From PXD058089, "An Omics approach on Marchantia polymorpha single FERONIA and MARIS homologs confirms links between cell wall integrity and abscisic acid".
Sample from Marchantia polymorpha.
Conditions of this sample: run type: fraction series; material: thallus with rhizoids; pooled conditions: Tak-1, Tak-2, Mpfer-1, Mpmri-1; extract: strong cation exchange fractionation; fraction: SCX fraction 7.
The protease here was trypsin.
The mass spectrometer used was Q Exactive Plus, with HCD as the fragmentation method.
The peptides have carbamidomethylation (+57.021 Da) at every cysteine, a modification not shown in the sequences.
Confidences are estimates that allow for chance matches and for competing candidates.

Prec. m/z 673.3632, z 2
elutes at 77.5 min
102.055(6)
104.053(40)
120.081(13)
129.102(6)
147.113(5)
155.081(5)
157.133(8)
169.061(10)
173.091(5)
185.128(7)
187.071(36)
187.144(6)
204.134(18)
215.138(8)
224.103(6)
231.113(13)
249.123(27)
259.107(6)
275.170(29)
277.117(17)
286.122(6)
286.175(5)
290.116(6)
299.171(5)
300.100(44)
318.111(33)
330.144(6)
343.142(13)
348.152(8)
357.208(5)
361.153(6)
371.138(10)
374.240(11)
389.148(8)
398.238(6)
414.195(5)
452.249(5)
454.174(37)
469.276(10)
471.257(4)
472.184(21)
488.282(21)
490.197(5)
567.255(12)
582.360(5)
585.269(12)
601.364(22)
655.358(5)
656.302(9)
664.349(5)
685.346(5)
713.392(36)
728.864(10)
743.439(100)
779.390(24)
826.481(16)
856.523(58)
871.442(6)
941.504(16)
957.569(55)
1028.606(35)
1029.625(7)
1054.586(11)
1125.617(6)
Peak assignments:
y1+ 147.11
y2+ 204.13
y3+ 275.17
y4+ 374.24
y5+ 488.28
y6+ 601.36
y8+ 743.44
y9+ 856.52
y10+ 957.57
y11+ 1028.61
b2+ 187.07
b3+ 318.11
b4+ 389.15
b5+ 490.20
y1-H2O+ 129.10
y5-NH3+ 471.26
b2-H2O+ 169.06
b3-H2O+ 300.10
b4-H2O+ 371.14
b5-H2O+ 472.18
b6-H2O+ 585.27
b7-H2O+ 656.30
a1+ 102.06
a3+ 290.12
a4+ 361.15
prec-H2O++ 664.35
internal AT-H2O 155.08
internal LA-CO 157.13
internal AT 173.09
internal LA 185.13
internal TL-CO 187.14
internal TL 215.14
internal ATL 286.18
internal ALN 299.17
internal ALNV 398.24
imm(M) 104.05
Putative peptide: EGMATLAALNVAGK (99%)
PTMs: none; Molecular formula: C57H100N16O19S; Matched intensity: 67%; Backbone bonds with an ion: 11 of 13; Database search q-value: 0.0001; From protein: glycerate dehydrogenase (AXG93_3384s1960, A0A176WGK2); Protein positions: 403-416; Species: Marchantia polymorpha; Measured neutral mass: 1344.712 Da; Order taken from the database: E1-G2